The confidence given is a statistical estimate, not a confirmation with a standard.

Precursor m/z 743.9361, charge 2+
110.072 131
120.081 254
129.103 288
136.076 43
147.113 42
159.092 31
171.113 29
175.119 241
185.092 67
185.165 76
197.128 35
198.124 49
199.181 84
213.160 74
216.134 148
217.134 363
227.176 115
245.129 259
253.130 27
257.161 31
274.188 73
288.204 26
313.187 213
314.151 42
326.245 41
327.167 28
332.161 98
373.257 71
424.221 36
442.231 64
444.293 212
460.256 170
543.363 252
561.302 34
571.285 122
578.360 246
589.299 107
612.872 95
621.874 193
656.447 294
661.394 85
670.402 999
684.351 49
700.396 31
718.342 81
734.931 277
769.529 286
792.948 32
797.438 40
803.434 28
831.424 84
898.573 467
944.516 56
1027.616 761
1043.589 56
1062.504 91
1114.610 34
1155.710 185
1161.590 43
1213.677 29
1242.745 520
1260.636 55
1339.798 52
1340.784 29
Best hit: FPSKEELLVAVVR [confident, 99%]
Modified residues: none
Calculated monoisotopic mass: 1485.8555 Da
Precursor mass error: +1.4 ppm
Bond coverage: 12 of 12
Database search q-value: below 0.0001
Protein: TetR family transcriptional regulator (GPY51_18020, A0A6L9JP95)
Position in protein: 64-76
Taxon: Photorhabdus laumondii
Precursor neutral mass: 1485.858 Da
Marked peaks:
175.12: y1
274.19: y2
373.26: y3
444.29: y4
543.36: y5
656.45: y6
769.53: y7
898.57: y8
1027.62: y9
1155.71: y10
578.36: y10^2
1242.75: y11
621.87: y11^2
1339.80: y12
670.40: y12^2
245.13: b2
332.16: b3
460.26: b4
589.30: b5
718.34: b6
831.42: b7
944.52: b8
1114.61: b10
1213.68: b11
257.16: y2-17
612.87: y11-18^2
661.39: y12-18^2
314.15: b3-18
571.29: b5-18
217.13: a2
561.30: a5
803.43: a7
734.93: p-18^2
171.11: int. VA
185.09: int. PS
185.17: int. LV-28
198.12: int. SK-18
199.18: int. LL-28
213.16: int. LV
216.13: int. SK
227.18: int. LL
313.19: int. PSK
326.25: int. LLV
442.23: int. PSKE
684.35: int. PSKEEL
120.08: imm(F)
1340.78: y12 13C

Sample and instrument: Taxonomy: Photorhabdus laumondii. Digestion protease: trypsin. MS used: Q Exactive.